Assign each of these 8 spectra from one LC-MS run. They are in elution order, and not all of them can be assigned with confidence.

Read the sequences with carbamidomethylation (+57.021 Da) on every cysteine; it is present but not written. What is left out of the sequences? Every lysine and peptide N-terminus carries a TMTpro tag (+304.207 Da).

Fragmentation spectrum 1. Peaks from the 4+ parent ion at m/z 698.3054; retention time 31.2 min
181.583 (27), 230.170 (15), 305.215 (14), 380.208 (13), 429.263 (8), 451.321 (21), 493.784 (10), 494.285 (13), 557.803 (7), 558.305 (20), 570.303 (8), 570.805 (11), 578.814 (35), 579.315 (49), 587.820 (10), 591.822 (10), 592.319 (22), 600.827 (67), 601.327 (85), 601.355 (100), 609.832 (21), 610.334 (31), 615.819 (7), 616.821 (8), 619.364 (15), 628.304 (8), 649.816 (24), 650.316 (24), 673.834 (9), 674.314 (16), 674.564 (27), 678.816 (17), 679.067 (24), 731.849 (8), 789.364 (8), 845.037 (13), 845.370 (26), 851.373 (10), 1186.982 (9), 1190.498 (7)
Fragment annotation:
- 451.32: y1 +K
- 429.26: y4++ +RSY
- 493.78: y5++ +E
- 558.31: y6++ +E
- 615.82: y7++ +D
- 380.21: b4-H3PO4++
- 305.22: whole tag
Interpretation: NRS(+79.97)DNEDDDDDEERSYK
Assignment confidence: good
Not ruled out: none
Formula: C96[13C]14H171N28[15N]4O50P
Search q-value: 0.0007

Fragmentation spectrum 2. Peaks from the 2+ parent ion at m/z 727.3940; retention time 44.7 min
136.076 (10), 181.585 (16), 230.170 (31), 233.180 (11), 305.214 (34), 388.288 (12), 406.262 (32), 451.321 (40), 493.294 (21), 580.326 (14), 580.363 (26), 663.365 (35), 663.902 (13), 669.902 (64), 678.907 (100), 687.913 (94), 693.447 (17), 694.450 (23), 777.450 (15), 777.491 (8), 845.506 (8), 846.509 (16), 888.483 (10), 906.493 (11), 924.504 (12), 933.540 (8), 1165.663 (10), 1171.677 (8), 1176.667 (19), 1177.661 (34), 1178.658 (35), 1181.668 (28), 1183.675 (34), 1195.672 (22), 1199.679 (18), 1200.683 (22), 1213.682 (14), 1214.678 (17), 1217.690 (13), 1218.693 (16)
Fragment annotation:
- 451.32: y1 +K
- 580.36: y2 +E
- 693.45: y3 +I
- 406.26: b1 +T
- 493.29: b2 +S
- 580.33: b3 +S
- 663.37: b4-H3PO4
- 305.21: whole tag
Interpretation: TSST(+79.97)IEK
Assignment confidence: good
Not ruled out: TSS(+79.97)TIEK - speculative
Formula: C47[13C]14H107N10[15N]4O23P
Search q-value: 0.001

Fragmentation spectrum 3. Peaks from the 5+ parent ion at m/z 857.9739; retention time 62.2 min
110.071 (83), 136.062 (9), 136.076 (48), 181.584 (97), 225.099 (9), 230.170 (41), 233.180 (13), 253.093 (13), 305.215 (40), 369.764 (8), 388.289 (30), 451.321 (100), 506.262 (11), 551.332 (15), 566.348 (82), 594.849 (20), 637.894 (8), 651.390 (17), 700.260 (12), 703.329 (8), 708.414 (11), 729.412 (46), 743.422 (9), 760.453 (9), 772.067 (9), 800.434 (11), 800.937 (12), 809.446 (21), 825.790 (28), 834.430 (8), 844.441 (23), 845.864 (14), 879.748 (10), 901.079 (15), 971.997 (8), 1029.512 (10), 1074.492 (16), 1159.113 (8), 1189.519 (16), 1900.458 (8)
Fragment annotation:
- 451.32: y1 +K
- 566.35: y2 +D
- 729.41: y3 +Y
- 844.44: y4 +D
- 1074.49: y6 +DD
- 1189.52: y7 +D
- 551.33: b4++
- 594.85: b5++ +S
- 651.39: b6++ +L
- 708.41: b7++ +N
- 809.45: b9++ +SD
- 743.42: b8-NH3++
- 800.43: b9-H2O++
- 972.00: b12-NH3++
- 1029.51: b13-NH3++
- 225.10: internal DH-CO
- 253.09: internal DH
- 110.07: imm. H
- 136.08: imm. Y
- 305.22: whole tag
- 800.94: b9-H2O++ 13C
Interpretation: KNSYSLNSDNNNDHM(+15.99)QDDHY(+79.97)DDDDYDK
Assignment confidence: tentative
Not ruled out: KNSYSLNS(+79.97)DNNNDHM(+15.99)QDDHYDDDDYDK - speculative

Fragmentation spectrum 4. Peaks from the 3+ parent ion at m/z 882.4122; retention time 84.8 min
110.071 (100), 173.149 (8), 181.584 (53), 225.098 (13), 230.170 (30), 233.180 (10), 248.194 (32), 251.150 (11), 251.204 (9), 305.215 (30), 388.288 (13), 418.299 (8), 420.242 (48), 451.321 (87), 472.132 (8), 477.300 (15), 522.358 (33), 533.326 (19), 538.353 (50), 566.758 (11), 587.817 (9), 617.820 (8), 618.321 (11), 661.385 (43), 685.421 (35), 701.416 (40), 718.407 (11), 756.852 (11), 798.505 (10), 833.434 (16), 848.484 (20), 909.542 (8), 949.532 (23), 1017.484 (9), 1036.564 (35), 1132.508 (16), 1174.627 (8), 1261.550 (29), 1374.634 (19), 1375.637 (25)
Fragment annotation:
- 451.32: y1 +K
- 538.35: y2 +S
- 701.42: y3 +Y
- 848.48: y4 +F
- 949.53: y5 +T
- 1036.56: y6 +S
- 420.24: b1 +D
- 533.33: b2 +L
- 661.39: b3 +Q
- 718.41: b4 +G
- 833.43: b5 +D
- 1017.48: b7-H3PO4
- 1132.51: b8-H3PO4
- 1261.55: b9-H3PO4
- 1374.63: b10-H3PO4
- 225.10: internal HS
- 251.15: internal LH
- 110.07: imm. H
- 305.22: whole tag
- 1375.64: b10-H3PO4 13C
Interpretation: DLQGDS(+79.97)DDELHSTFYSK
Assignment confidence: firm
Not ruled out: none
Formula: C99[13C]14H172N23[15N]4O43P
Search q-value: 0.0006

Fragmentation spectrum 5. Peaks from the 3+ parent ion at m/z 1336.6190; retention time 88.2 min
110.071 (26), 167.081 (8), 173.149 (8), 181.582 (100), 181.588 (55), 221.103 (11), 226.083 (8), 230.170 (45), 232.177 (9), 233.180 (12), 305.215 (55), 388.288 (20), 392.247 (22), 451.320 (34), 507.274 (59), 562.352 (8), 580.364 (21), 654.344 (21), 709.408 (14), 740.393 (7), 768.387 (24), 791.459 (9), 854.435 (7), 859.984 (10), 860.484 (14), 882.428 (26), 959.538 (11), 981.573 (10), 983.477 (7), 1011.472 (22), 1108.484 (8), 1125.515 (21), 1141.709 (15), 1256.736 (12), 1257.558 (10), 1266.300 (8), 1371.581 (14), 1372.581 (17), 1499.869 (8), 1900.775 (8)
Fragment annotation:
- 451.32: y1 +K
- 580.36: y2 +E
- 709.41: y3 +E
- 1141.71: y4 +K
- 1256.74: y5 +D
- 392.25: b1 +S
- 507.27: b2 +D
- 654.34: b3 +F
- 768.39: b4 +N
- 882.43: b5 +N
- 1011.47: b6 +E
- 1125.52: b7 +N
- 1371.58: b9 +MD
- 562.35: y2-H2O
- 791.46: y8-H3PO4++
- 859.98: y9-H3PO4++
- 1108.48: b7-NH3
- 740.39: a4
- 854.44: a5
- 983.48: a6
- 110.07: imm. H
- 305.22: whole tag
- 860.48: y9-H3PO4++ 13C
- 1372.58: b9 13C
Interpretation: SDFNNENMDELNVS(+79.97)PTHT(+79.97)EIDKEEK
Assignment confidence: fair
Not ruled out: SDFNNENMDELNVSPT(+79.97)HT(+79.97)EIDKEEK - speculative

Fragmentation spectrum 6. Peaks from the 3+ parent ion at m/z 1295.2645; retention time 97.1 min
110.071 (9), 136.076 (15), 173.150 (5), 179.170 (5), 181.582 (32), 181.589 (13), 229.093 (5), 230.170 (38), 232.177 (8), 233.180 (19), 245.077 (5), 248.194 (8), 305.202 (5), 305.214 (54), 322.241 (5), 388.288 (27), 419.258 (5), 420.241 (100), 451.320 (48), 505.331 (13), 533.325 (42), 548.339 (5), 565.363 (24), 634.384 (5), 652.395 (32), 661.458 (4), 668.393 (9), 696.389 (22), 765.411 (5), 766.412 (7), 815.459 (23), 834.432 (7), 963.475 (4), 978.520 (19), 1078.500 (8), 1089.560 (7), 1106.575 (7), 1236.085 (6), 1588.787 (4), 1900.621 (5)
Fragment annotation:
- 451.32: y1 +K
- 565.36: y2 +N
- 652.40: y3 +S
- 815.46: y4 +Y
- 978.52: y5 +Y
- 1106.58: y6 +Q
- 420.24: b1 +D
- 533.33: b2 +I
- 696.39: b3 +Y
- 548.34: y2-NH3
- 634.38: y3-H2O
- 1089.56: y6-NH3
- 1588.79: y10-NH3
- 765.41: b4-H3PO4
- 505.33: a2
- 668.39: a3
- 229.09: internal NN
- 245.08: internal ED
- 136.08: imm. Y
- 305.21: whole tag
Interpretation: DIYS(+79.97)S(+79.97)EDEQNNSKQEELQYYSNK
Assignment confidence: tentative
Not ruled out: DIYS(+79.97)SEDEQNNS(+79.97)KQEELQYYSNK - speculative; DIYSS(+79.97)EDEQNNS(+79.97)KQEELQYYSNK - speculative

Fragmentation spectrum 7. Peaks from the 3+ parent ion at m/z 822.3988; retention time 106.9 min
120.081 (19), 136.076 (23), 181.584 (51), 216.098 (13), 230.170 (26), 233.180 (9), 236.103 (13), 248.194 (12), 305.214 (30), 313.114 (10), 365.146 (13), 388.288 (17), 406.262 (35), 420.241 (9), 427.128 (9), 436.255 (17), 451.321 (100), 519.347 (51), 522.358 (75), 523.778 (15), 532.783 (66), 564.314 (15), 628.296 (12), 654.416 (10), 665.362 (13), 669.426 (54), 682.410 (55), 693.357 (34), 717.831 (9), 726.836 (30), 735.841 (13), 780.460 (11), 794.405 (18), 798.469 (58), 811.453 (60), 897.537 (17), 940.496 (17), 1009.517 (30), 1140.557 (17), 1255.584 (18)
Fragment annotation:
- 451.32: y1 +K
- 522.36: y2 +A
- 669.43: y3 +F
- 798.47: y4 +E
- 897.54: y5 +V
- 406.26: b1 +T
- 519.35: b2 +I
- 682.41: b3 +Y
- 811.45: b4 +E
- 940.50: b5 +E
- 780.46: y4-H2O
- 1009.52: b6-H3PO4
- 1140.56: b7-H3PO4
- 1255.58: b8-H3PO4
- 654.42: a3
- 216.10: internal NT
- 120.08: imm. F
- 136.08: imm. Y
- 305.21: whole tag
Interpretation: TIYEES(+79.97)MDNTVEFAK
Assignment confidence: firm
Not ruled out: none
Formula: C93[13C]14H168N19[15N]4O38PS
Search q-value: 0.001

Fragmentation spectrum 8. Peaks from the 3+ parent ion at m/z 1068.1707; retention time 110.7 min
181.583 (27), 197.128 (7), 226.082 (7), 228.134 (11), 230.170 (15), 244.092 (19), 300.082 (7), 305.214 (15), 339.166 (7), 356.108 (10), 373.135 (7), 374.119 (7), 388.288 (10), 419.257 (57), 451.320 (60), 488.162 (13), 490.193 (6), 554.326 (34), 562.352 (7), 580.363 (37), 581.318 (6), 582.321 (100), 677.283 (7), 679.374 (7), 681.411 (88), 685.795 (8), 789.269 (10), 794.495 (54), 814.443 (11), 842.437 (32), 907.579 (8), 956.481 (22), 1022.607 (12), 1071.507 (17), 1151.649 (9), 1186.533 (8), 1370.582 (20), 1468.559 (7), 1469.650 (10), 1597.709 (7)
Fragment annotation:
- 451.32: y1 +K
- 580.36: y2 +E
- 681.41: y3 +T
- 794.50: y4 +I
- 907.58: y5 +I
- 1022.61: y6 +D
- 1151.65: y7 +E
- 419.26: b1 +N
- 582.32: b2 +Y
- 679.37: b3 +P
- 842.44: b4 +Y
- 956.48: b5 +N
- 1071.51: b6 +D
- 1186.53: b7 +D
- 1468.56: b9 +S(+79.97)D
- 562.35: y2-H2O
- 1370.58: b9-H3PO4
- 1469.65: b10-H3PO4
- 1597.71: b11-H3PO4
- 554.33: a2
- 814.44: a4
- 226.08: internal NE-H2O
- 228.13: internal VQ
- 244.09: internal NE
- 356.11: internal EED-H2O
- 373.14: internal NEE
- 374.12: internal EED
- 488.16: internal NEED
- 490.19: internal PYND
- 305.21: whole tag
Interpretation: NYPYNDDS(+79.97)DVQLNEEDIITEK
Assignment confidence: firm
Not ruled out: none
Formula: C123[13C]14H211N28[15N]4O53P
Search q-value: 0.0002

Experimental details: Sample origin: Plasmodium falciparum 3D7. The study examines how stimulation loop phosphorylation (T695) and cGMP binding regulate the Plasmodium falciparum cGMP-dependent protein kinase PKG during egress. Schizonts from a PKG-GFP control line and rapamycin-treated T695A and T695E mutant lines were synchronised with compound 2, released for 15 minutes, and profiled by TMTpro 18-plex phosphoproteomics. All conditions are mixed in each run. Conditions of this sample: strain: 3D7; material: schizonts; treatment: compound 2 for 2 h then washout for 15 min; extract: phosphopeptides (SMOAC TiO2 and Fe-NTA), high pH reversed-phase fraction; tmt mix: PKG-GFP control, pkg T695A and pkg T695E lines (rapamycin treated), 3 biological x 2 technical replicates; fraction: 4. The proteins underwent trypsin digestion. Acquisition: HCD on Orbitrap Eclipse.